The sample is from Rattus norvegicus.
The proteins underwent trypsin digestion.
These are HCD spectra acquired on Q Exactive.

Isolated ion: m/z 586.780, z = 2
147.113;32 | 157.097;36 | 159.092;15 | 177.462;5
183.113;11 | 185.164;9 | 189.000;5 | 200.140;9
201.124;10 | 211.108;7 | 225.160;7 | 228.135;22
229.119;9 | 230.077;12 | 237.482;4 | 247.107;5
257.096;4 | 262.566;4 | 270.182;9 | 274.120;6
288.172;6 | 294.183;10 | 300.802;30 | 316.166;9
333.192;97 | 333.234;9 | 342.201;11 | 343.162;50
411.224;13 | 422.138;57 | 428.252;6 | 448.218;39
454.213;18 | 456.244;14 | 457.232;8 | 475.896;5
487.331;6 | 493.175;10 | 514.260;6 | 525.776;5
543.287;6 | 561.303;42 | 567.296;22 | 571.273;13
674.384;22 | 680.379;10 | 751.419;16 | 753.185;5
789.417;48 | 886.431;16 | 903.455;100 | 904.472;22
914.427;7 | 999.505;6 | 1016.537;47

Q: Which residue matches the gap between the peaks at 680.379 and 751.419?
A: The spacing comes out at 71.040. That corresponds to alanine (A), residue mass 71.037.

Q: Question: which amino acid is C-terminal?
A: K (lysine).

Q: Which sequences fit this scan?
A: (-17.03)-QYM(+15.99)ALLC(+57.02)FK
How sure: confident

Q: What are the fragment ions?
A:
ion	m/z
y1	147.113
a2	247.107
b2-H2O	257.096
y2	294.183
b3	422.138
y3	454.213
b4	493.175
y4	567.296
y5	680.379
y6	751.419
Probably mixed in: GVINDILDWK, charge 2, m/z 586.82; its peaks: b2 157.097, b3 270.182, y2 333.192, y3 448.218, y4 561.303, y5 674.384, y6 789.417, y7 903.455, y8 1016.537